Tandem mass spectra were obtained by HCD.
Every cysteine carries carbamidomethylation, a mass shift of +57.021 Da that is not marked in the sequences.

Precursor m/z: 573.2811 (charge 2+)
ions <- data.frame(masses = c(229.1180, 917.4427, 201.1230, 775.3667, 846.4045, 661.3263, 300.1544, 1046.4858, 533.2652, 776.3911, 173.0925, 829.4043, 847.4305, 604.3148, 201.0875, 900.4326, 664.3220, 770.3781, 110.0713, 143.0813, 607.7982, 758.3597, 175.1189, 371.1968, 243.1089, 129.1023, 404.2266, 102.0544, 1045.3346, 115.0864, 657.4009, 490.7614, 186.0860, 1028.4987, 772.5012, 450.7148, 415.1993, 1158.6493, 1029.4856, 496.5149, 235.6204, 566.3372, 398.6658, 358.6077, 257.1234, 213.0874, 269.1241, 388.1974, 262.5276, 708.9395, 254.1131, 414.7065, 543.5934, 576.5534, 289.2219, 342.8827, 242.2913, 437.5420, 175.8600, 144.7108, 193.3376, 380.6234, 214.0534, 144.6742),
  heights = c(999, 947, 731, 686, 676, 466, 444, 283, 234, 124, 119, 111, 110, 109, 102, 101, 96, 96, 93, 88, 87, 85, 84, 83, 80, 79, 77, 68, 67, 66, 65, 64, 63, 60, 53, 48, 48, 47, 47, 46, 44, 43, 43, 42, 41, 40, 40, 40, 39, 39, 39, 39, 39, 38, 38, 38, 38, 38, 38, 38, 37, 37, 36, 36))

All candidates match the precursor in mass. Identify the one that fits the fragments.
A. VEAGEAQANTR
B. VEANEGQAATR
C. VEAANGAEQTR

Option: C; peptide: VEAANGAEQTR. Counting the matched b and y ions gives 6 for A, 6 for B and 11 for C.

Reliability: 0.99
Peak annotations: 229.1180: b2, 917.4427: y9, 201.1230: a2, 775.3667: y7, 846.4045: y8, 661.3263: y6, 300.1544: b3, 1046.4858: y10, 533.2652: y4, 173.0925: EA-CO internal, 201.0875: EA internal, 143.0813: AA internal, 175.1189: y1, 371.1968: b4, 243.1089: ANG internal, 404.2266: y3, 102.0544: Imm-E, 115.0864: AA-CO internal, 186.0860: AN internal, 450.7148: y9-NH3++, 415.1993: y8-NH3++, 257.1234: AAN internal, 414.7065: y8-H2O++